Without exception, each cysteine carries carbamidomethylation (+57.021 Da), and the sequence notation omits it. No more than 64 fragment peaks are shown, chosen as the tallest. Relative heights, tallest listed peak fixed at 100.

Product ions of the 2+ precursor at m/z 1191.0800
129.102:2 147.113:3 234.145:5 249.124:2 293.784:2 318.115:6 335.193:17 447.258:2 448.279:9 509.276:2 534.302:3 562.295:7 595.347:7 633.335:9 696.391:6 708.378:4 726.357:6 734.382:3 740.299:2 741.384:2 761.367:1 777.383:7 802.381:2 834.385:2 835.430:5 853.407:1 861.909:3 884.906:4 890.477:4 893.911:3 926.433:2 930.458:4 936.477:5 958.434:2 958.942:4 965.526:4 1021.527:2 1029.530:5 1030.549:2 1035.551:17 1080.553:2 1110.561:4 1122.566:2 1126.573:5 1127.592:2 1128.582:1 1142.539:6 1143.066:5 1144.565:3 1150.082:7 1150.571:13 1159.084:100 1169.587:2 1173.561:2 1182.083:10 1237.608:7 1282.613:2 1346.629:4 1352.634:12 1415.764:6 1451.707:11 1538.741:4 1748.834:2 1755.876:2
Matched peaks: y1 = 147.113, y2 = 234.145, y3 = 335.193, y4 = 448.279, y5 = 595.347, y6 = 696.391, y8 = 930.458, y9 = 1029.530, y10 = 1144.565, y12 = 1346.629, y16 = 1748.834, y22++ = 1142.539, b6 = 562.295, b7 = 633.335, b8 = 734.382, b9 = 835.430, b10 = 936.477, b11 = 1035.551, b12 = 1122.566, b13 = 1237.608, b14 = 1352.634, b15 = 1451.707, b16 = 1538.741, y1-H2O = 129.102, y9-CH4SO = 965.526, y10-CH4SO = 1080.553, y12-CH4SO = 1282.613, y17-CH4SO = 1755.876, y22-CH4SO++ = 1110.561, a6 = 534.302, p-CH4SO++ = 1159.084, p-H2O++ = 1182.083, int TF = 249.124
Leading candidate: PPGPNVATTTVSDDVSM(ox)TFITSK
Posterior probability: 0.99
PTMs: oxidation on M17
Formula: C102H165N25O38S
Theoretical neutral mass: 2380.1468 Da
Bonds covered: 18 of 22
Protein match: Eukaryotic translation initiation factor 3 subunit G (EIF3G, O75821)
Residues: 112-134
Organism: Homo sapiens
Stretches of unproven order: P2-V6

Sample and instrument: Sample source (organism): Homo sapiens. Fragmentation technique: HCD.